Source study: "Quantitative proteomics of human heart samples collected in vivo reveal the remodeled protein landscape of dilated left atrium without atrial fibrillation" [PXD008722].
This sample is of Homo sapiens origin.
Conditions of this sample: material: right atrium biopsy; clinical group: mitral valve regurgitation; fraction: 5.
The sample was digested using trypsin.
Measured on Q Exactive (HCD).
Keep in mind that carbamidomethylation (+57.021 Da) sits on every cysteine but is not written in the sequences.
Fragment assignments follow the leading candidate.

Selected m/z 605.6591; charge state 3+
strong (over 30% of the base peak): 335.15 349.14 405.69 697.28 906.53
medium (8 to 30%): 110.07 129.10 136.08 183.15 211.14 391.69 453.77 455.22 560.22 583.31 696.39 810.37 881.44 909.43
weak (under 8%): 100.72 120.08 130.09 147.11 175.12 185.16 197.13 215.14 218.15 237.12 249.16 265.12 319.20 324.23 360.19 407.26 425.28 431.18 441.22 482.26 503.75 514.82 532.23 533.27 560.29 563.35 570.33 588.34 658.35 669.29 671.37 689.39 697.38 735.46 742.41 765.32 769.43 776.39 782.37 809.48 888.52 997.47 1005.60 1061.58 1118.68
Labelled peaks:
y1: 147.11
y2: 218.15
y3: 319.20
y4: 482.26
y5: 583.31
y6: 696.39
y7: 809.48
y8: 906.53
y8^2: 453.77
y9: 1005.60
y10: 1118.68
b3: 431.18
b4: 560.22
b5: 697.28
b5^2: 349.14
b6: 810.37
b6^2: 405.69
b7: 909.43
b7^2: 455.22
b8^2: 503.75
b9^2: 560.29
y1-H2O: 129.10
y1-NH3: 130.09
y8-H2O: 888.52
b11-H2O^2: 658.35
a4: 532.23
a5: 669.29
a6: 782.37
a7: 881.44
int. PI-CO: 183.15
int. VP: 197.13
int. PI: 211.14
int. LT: 215.14
int. TY-CO: 237.12
int. TY: 265.12
int. PIL: 324.23
int. PILT: 425.28
int. PILTY: 588.34
int. PILTYT: 689.39
immonium H: 110.07
immonium Y: 136.08
Peptide call: RCNEHLVPILTYTAK - firm
Mods: only the fixed ones; Monoisotopic mass: 1813.9509 Da; Matched intensity: 81%; Backbone bonds with an ion: 12 of 14; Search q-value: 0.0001; Source protein: Titin (TTN, Q8WZ42); Protein positions: 15555-15569; Organism: Homo sapiens; Neutral mass: 1813.955 Da; Order not fixed by the main ion series: R1-N3